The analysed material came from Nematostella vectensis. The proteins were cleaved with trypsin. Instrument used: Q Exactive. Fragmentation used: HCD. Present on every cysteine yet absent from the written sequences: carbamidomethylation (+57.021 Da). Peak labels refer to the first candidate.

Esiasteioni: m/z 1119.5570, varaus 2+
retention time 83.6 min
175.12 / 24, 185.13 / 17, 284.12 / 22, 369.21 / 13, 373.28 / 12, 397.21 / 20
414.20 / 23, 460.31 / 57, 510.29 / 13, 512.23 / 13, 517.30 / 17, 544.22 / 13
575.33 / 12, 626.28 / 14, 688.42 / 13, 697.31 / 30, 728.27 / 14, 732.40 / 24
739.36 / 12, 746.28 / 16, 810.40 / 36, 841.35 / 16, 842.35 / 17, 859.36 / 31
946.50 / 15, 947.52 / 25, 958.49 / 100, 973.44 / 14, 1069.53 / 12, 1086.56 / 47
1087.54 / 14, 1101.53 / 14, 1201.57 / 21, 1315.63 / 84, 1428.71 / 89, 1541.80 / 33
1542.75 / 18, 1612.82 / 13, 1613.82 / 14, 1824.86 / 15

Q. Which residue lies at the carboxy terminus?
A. Arginine (R)

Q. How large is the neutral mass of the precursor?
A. 2237.099 Da, obtained as 2 × (m/z − 1.00728).

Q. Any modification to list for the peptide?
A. Modifications to report: none.

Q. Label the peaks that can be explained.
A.
  175.12 y1
  517.30 y4
  732.40 y6
  958.49 y8
  1086.56 y9
  1201.57 y10
  1315.63 y11
  1428.71 y12
  1541.80 y13
  1612.82 y14
  185.13 b2
  414.20 b4
  626.28 b6
  697.31 b7
  810.40 b8
  1069.53 y9-NH3
  284.12 internal PDA
  397.21 internal PDAI
  510.29 internal PDAII
  1613.82 y14 isotope

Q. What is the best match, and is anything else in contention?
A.
#1 LANDPDAIINDQPESQTLQR [99%]

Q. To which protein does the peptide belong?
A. Uncharacterized protein (NEMVEDRAFT_v1g171362, A7SJR5), residues 996 to 1015.

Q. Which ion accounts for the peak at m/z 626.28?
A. The peak at m/z 626.28 is assigned to b6, which represents the first 6 residues (LANDPD), charge 1+.